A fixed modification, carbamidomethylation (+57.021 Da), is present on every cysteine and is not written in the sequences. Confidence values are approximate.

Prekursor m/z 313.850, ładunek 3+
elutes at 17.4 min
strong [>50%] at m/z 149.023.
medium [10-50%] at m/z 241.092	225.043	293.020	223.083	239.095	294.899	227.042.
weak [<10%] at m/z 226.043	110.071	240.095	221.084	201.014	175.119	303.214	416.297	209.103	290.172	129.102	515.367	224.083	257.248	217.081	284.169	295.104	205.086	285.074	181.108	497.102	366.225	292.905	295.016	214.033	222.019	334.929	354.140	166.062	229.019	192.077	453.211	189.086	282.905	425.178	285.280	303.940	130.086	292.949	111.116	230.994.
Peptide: AHSEVIKR (90%)
Mods: none
Monoisotopic mass: 938.5298 Da
Backbone bonds with an ion: 6 of 7
From protein: Melanoma-associated antigen C1 (MAGEC1, O60732)
Species: Homo sapiens
Stretches of unproven order: S3-E4
Assignments: {"Imm-H": 110.07, "y1": 175.12, "y2": 303.21, "y3": 416.30, "b2": 209.10, "y7+++": 290.17, "y4": 515.37, "a2": 181.11, "y6++": 366.23, "b4": 425.18}

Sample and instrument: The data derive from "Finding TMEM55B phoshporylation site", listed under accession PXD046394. The analysed material came from Homo sapiens. The study asks how the lysosomal protein TMEM55B responds to oxidative stress, including its interactors, phosphorylation and ubiquitination. GFP-tagged wild-type TMEM55B was pulled down from U2OS cells treated with or without sodium arsenite, and the bound proteins were identified by mass spectrometry. Recorded for this sample: strain: U2OS; material: cells; genotype: TMEM55B wild type-GFP expression (adenovirus); extract: GFP pull-down, gel band, chymotrypsin digest. MS instrument: Orbitrap Fusion Lumos | fragmentation: HCD.